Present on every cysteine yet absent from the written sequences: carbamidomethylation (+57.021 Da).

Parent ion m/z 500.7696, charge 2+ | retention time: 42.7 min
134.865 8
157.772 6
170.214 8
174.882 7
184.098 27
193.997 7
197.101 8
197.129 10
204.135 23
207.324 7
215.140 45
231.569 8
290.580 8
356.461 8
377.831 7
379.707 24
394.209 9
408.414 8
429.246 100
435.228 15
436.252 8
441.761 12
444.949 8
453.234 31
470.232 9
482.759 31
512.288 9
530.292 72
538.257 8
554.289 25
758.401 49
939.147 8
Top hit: EIK(succ)TPQGK (90%)
PTMs: succinylation on K3
Formula: C43H73N11O16
Calculated mass: 999.5237 Da
Mass error: +1.0 ppm
Bond coverage: 5 of 7
Protein: ATP synthase subunit beta, mitochondrial (ATP2, P00830)
Species: Saccharomyces cerevisiae
Measured neutral mass: 999.525 Da
Cleavage: one end was not made by the enzyme
Interpreted peaks:
y4 429.25
y5 530.29
y6 758.40
a2 215.14
b3-H2O 453.23
b4-H2O 554.29
y6 2+ 379.71
y2 204.14
y5-H2O 512.29
y7 2+ 436.25

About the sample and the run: Derived from Saccharomyces cerevisiae. The study maps lysine succinylation of proteins in purified mitochondria of Saccharomyces cerevisiae. Mitoplasts from wild type and an LSC1 deletion strain (succinyl-CoA ligase subunit) were analysed in biological triplicates, with anti-succinyllysine enrichment and a protein background aliquot. Recorded for this sample: material: mitochondria (mitoplasts); genotype: wild type; extract: anti-succinyllysine enrichment. Proteins were digested with trypsin. Mass spectrometer LTQ Orbitrap Elite, fragmentation HCD.